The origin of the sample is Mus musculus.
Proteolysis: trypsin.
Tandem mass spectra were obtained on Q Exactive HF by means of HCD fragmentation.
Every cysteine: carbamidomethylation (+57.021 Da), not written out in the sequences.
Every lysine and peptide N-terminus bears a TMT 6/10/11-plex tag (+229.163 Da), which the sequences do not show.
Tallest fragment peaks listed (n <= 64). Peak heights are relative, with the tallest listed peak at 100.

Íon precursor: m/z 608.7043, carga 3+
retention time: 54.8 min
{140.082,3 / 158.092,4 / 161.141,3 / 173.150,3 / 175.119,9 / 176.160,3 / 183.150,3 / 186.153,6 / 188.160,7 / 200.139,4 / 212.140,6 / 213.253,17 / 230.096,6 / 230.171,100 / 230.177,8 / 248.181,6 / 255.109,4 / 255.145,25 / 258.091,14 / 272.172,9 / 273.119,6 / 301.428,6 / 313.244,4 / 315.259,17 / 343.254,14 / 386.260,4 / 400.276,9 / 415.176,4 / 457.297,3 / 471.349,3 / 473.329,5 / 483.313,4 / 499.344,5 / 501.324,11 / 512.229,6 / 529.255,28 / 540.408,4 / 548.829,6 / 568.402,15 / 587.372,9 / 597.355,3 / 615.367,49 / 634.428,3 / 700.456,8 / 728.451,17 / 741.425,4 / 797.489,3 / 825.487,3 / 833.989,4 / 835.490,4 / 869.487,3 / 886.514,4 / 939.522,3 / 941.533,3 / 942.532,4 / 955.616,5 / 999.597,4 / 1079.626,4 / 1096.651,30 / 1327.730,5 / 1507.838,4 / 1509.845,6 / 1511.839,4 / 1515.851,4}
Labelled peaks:
158.092	y1-NH3+
175.119	y1+
230.096	int. PC-CO
230.171	cleaved tag
255.109	int. GTN-H2O
255.145	y2-NH3+
258.091	int. PC
272.172	y2+
273.119	int. GTN
315.259	a1+
343.254	b1+
400.276	b2+
415.176	y3-NH3+
471.349	int. LK
473.329	a3+
483.313	b3-H2O+
501.324	b3+
512.229	y4-NH3+
529.255	y4+
548.829	y7++
568.402	int. PLK
587.372	a4+
597.355	b4-H2O+
615.367	b4+
700.456	a5+
728.451	b5+
741.425	y11++
825.487	int. PLKPC
869.487	y5-NH3+
886.514	y5+
999.597	y6+
1079.626	y7-NH3+
1096.651	y7+
Possible peptides:
#1 IGTNLPLKPCPR [0.99]
Mods: only the fixed ones
Chemical formula: C76[13C]8H144N20[15N]2O20S
Precursor mass error: +2.9 ppm
Intensity explained: 75%
Protein match: Mitochondrial fission regulator 1-like (Mtfr1l, Q9CWE0)
Protein positions: 25-36
Species: Mus musculus
Precursor neutral mass: 1823.091 Da